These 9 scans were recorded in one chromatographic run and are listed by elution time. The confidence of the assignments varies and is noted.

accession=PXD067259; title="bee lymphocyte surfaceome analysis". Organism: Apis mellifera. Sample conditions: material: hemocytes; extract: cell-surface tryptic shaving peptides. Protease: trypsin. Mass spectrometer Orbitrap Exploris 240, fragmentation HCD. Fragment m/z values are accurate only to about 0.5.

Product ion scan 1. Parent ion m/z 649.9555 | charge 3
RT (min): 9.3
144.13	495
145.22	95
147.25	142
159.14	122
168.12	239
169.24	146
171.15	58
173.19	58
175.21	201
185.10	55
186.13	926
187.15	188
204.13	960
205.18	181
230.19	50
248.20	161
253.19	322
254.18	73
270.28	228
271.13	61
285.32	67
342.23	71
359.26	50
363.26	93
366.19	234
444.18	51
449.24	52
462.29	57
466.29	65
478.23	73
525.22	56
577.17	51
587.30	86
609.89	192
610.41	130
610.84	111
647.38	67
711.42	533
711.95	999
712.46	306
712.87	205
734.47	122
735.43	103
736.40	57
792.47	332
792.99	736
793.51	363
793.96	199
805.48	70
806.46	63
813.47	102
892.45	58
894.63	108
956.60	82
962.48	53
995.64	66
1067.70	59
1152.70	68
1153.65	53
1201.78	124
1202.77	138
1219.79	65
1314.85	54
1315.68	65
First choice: ASSGSGNSYASSSASANVDTK
Confidence: highly likely, 90%
Calculated monoisotopic mass: 1946.8454 Da | Matched intensity: 12% | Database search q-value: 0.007 | Organism: Apis mellifera
Labelled peaks:
- y1, 147.25
- y2, 248.20
- y3, 363.26
- y4, 462.29
- y6, 647.38
- y7, 734.47
- y8, 805.48
- y9, 892.45
- b2, 159.14
- b18 2+, 793.51
- y2-H2O, 230.19
- y4-H2O, 444.18
- y10-NH3, 962.48

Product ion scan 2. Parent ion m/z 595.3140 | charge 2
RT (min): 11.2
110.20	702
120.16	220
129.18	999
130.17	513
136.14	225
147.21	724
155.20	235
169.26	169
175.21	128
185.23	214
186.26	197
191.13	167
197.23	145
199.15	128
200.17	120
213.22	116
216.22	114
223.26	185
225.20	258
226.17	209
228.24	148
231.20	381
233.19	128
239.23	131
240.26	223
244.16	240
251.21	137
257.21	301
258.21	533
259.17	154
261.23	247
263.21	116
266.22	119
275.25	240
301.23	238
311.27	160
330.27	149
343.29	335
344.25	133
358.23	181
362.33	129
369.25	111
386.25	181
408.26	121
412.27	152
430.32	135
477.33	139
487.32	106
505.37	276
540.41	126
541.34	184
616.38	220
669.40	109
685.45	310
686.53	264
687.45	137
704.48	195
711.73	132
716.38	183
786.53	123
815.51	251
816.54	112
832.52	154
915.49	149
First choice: QVFDLTQGGPK
Confidence: more likely than not, 80%
Could also be: DMQQIALDKK [less likely, 5%]
More than one sequence is compatible with the scan.
Labelled peaks (best match):
- y1, 147.21
- y2, 244.16
- y3, 301.23
- y8, 815.51
- b2, 228.24
- b6, 704.48
- b7, 832.52
- y1-H2O, 129.18
- y4 or b3-NH3, 358.23
- imm. F, 120.16
- y8 isotope, 816.54

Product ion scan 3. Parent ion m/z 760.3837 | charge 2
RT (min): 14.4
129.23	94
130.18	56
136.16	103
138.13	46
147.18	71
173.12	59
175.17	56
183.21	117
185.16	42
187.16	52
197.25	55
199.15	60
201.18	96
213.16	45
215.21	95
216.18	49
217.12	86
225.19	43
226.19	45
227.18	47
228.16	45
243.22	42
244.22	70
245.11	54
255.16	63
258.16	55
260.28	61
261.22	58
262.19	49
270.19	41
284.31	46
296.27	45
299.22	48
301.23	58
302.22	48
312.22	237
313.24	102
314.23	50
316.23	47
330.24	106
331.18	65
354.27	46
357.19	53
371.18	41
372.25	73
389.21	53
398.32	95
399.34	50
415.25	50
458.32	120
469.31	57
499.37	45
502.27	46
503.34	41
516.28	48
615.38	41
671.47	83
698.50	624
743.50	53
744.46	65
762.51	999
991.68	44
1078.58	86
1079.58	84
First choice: ISEISTSNNANELK
Confidence: highly likely, 90%
Calculated monoisotopic mass: 1518.7526 Da | Matched intensity: 21% | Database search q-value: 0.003 | Organism: Apis mellifera
Labelled peaks:
- y1, 147.18
- y2, 260.28
- y3, 389.21
- b2, 201.18
- b3, 330.24
- y1-H2O, 129.23
- y2-NH3, 243.22
- y3-NH3, 372.25
- y6-NH3, 671.47
- b2-H2O, 183.21
- b3-H2O, 312.22
- a2, 173.12
- a4, 415.25
- a5, 502.27

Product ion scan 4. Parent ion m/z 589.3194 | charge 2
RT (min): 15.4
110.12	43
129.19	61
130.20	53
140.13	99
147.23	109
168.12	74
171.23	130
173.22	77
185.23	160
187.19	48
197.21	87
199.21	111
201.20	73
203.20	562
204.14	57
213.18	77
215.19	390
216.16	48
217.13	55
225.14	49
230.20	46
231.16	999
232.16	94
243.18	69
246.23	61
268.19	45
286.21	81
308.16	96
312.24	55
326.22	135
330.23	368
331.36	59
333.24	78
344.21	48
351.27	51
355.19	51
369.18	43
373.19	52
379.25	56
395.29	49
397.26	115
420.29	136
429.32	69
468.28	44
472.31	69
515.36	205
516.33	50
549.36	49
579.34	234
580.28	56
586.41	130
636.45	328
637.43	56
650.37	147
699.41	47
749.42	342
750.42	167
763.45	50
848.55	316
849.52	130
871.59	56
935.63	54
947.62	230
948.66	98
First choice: TEVVISESSVK
Confidence: almost certain, 99%
Calculated monoisotopic mass: 1176.6238 Da | Matched intensity: 53% | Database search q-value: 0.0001 | Organism: Apis mellifera
Labelled peaks:
- y1, 147.23
- y2, 246.23
- y3, 333.24
- y4, 420.29
- y5, 549.36
- y6, 636.45
- y7, 749.42
- y8, 848.55
- y9, 947.62
- b2, 231.16
- b3, 330.23
- b4, 429.32
- y1-H2O, 129.19
- b2-H2O, 213.18
- b3-H2O, 312.24
- a2, 203.20
- y6 isotope, 637.43
- y7 isotope, 750.42
- y8 isotope, 849.52
- y9 isotope, 948.66

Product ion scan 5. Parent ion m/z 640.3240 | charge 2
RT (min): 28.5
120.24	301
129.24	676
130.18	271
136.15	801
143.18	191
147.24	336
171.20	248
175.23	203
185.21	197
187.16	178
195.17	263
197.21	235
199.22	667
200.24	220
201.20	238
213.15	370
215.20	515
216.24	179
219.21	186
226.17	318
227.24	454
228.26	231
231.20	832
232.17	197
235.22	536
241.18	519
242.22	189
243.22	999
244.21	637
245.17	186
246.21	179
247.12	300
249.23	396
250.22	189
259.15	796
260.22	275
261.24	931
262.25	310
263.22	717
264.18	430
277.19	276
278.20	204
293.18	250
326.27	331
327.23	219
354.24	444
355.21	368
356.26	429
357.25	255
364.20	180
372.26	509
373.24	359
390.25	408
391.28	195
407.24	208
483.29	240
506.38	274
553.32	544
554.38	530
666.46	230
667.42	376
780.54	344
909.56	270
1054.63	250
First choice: EEIELLYENK
Confidence: almost certain, 99%
Calculated monoisotopic mass: 1278.6343 Da | Matched intensity: 35% | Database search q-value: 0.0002 | Organism: Apis mellifera
Labelled peaks:
- y1, 147.24
- y2, 261.24
- y3, 390.25
- y4, 553.32
- y5, 666.46
- b2, 259.15
- b3, 372.26
- y1-H2O, 129.24
- y2-H2O, 243.22
- b2-H2O, 241.18
- b3-H2O, 354.24
- b4-H2O, 483.29
- a2, 231.20
- imm. Y, 136.15

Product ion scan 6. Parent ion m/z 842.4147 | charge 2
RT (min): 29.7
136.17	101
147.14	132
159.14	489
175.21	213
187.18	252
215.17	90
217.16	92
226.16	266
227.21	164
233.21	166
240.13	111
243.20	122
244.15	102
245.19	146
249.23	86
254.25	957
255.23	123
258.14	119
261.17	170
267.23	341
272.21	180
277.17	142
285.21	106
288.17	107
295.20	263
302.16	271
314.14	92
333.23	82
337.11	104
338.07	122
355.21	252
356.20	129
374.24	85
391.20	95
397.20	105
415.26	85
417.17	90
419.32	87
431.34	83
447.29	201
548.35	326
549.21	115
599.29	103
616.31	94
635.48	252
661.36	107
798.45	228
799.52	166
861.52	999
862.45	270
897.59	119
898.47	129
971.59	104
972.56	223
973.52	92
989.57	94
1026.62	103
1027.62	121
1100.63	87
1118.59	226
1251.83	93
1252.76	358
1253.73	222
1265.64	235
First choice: GTIFFEQPESTNSVK
Confidence: almost certain, 99%
Calculated monoisotopic mass: 1682.8152 Da | Matched intensity: 44% | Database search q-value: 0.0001 | Organism: Apis mellifera
Labelled peaks:
- y1, 147.14
- y3, 333.23
- y4, 447.29
- y5, 548.35
- y6, 635.48
- y8, 861.52
- y8 2+, 431.34
- y9, 989.57
- y10, 1118.59
- y11, 1265.64
- b2, 159.14
- b3, 272.21
- b4, 419.32
- y9-NH3, 972.56
- b3-H2O, 254.25
- a4, 391.20
- y5 isotope, 549.21
- y8 isotope, 862.45
- y9-NH3 isotope, 973.52

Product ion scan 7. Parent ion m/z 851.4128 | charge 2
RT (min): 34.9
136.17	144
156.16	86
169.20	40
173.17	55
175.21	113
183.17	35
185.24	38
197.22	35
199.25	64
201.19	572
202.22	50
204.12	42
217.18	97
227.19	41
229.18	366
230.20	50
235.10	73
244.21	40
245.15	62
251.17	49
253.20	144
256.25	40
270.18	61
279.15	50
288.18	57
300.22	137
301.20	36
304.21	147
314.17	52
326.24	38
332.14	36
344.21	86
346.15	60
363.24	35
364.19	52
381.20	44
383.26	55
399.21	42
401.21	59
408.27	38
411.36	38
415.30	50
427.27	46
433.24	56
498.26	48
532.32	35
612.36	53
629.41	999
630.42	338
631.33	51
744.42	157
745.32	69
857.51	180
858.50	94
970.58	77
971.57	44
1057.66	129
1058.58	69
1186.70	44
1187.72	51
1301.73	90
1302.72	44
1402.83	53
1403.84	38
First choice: DLATDESIIDPVEER
Confidence: almost certain, 99%
Calculated monoisotopic mass: 1700.8105 Da | Matched intensity: 67% | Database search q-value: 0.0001 | Organism: Apis mellifera
Labelled peaks:
- y1, 175.21
- y2, 304.21
- y3, 433.24
- y4, 532.32
- y5, 629.41
- y6, 744.42
- y7, 857.51
- y8, 970.58
- y9, 1057.66
- y10, 1186.70
- y11, 1301.73
- y12, 1402.83
- b2, 229.18
- b3, 300.22
- b4, 401.21
- y3-H2O, 415.30
- y5-NH3, 612.36
- b4-H2O, 383.26
- b5-H2O, 498.26
- a2, 201.19
- y5 isotope, 630.42
- y6 isotope, 745.32
- y7 isotope, 858.50
- y8 isotope, 971.57
- y9 isotope, 1058.58
- y11 isotope, 1302.72
- y12 isotope, 1403.84

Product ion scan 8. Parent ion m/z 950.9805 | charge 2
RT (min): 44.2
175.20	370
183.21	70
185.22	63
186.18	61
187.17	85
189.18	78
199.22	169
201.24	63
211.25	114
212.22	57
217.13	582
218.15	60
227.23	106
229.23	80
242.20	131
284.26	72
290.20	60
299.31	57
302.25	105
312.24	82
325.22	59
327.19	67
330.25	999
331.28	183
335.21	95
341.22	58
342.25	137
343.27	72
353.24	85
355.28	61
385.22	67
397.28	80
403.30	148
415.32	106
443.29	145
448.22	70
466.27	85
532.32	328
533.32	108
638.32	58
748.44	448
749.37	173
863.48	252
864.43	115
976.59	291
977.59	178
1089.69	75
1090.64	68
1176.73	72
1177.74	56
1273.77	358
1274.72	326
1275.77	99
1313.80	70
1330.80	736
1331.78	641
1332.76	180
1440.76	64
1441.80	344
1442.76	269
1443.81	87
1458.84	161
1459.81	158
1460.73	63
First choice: TDLIQGPSLLDTDELDR
Confidence: almost certain, 99%
Calculated monoisotopic mass: 1899.9426 Da | Matched intensity: 76% | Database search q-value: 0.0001 | Organism: Apis mellifera
Labelled peaks:
- y1, 175.20
- y2, 290.20
- y3, 403.30
- y4, 532.32
- y6, 748.44
- y7, 863.48
- y8, 976.59
- y9, 1089.69
- y10, 1176.73
- y11, 1273.77
- y12, 1330.80
- y13, 1458.84
- b2, 217.13
- b3, 330.25
- b4, 443.29
- y3-H2O, 385.22
- y12-NH3, 1313.80
- y13-H2O, 1440.76
- y13-NH3, 1441.80
- b2-H2O, 199.22
- b3-H2O, 312.24
- a2, 189.18
- a3, 302.25
- a4, 415.32
- y4 isotope, 533.32
- y6 isotope, 749.37
- y7 isotope, 864.43
- y8 isotope, 977.59
- y10 isotope, 1177.74
- y11 isotope, 1274.72
- y12 isotope, 1331.78
- y13-NH3 isotope, 1442.76
- y13 isotope, 1459.81

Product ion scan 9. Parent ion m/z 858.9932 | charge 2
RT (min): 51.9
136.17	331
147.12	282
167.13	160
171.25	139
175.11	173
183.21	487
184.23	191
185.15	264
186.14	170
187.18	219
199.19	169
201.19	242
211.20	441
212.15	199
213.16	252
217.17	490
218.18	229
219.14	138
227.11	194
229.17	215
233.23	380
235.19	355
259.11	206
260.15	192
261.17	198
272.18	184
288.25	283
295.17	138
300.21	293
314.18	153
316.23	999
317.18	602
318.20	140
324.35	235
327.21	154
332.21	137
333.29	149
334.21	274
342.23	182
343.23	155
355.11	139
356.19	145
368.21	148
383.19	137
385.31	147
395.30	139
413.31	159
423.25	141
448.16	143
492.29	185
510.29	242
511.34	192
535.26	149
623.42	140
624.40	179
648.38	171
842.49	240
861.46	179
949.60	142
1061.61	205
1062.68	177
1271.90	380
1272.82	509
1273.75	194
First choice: FSVIPILADILSDSVK
Confidence: highly likely, 90%
Calculated monoisotopic mass: 1715.9709 Da | Matched intensity: 22% | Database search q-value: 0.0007 | Organism: Apis mellifera
Labelled peaks:
- y1, 147.12
- y3, 333.29
- y4, 448.16
- y5, 535.26
- y6, 648.38
- b2, 235.19
- b3, 334.21
- y2-NH3, 229.17
- b2-H2O, 217.17
- b3-H2O, 316.23